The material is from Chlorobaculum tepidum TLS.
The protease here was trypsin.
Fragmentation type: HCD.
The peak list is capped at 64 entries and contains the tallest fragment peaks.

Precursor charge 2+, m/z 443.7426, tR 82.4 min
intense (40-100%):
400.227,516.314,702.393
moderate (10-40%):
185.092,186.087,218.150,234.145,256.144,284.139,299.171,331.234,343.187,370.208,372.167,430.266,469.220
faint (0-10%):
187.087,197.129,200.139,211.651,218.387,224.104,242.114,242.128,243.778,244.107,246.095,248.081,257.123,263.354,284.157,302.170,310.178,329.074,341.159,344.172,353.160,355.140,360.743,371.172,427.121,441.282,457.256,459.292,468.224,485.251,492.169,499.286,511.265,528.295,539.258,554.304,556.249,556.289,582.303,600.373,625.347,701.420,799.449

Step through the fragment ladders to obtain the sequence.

The 2+ precursor ion, m/z 443.7426, has neutral mass 885.471 Da.

Starting from water plus a proton (19.018), the y series reads from the C-terminus:
y2 218.150: +199.132 = possibly A + K (order not shown)
y3 331.234: +113.084 = L/I
y4 459.292: +128.058 = Q
y5 516.314: +57.022 = G
y6 702.393: +186.079 = W
y7 799.449: +97.056 = P
From the last y ion to the whole peptide (MH+): 87.03 = S

The b series is read from the N-terminus and starts from a proton (1.007):
b2 185.092: +184.085 = possibly P + S (order not shown)
b3 371.172: +186.080 = W
b5 556.249: +185.077 = possibly A + N, or G + Q (order not shown)
Mass difference, last b ion to MH+ minus H2O: 312.22 = a gap consistent with R + R

Combined: SPWGQL(199.132 Da). These steps give only the mass of each gap. Each L may be isoleucine.

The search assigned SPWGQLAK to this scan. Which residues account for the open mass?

199.132: AK, 199.132 by calculation
Calculated mass 885.471 Da; observed 885.471 Da.

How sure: 99%
Fragment ions: b2 185.092, internal GQ 186.087, y2-H2O 200.139, y2 218.150, internal WG 244.107, internal PW-CO 256.144, internal PW 284.139, internal GQL 299.171, y3 331.234, internal PWG 341.159, y6-NH3(2+) 343.187, b3-H2O 353.160, internal GQLA 370.208, b3 371.172, internal WGQ 372.167, y7(2+) 400.227, y4-H2O 441.282, y4 459.292, internal PWGQ 469.220, internal WGQL 485.251, y5-NH3 499.286, y5 516.314, b5 556.249, internal PWGQL 582.303, y6 702.393, y7 799.449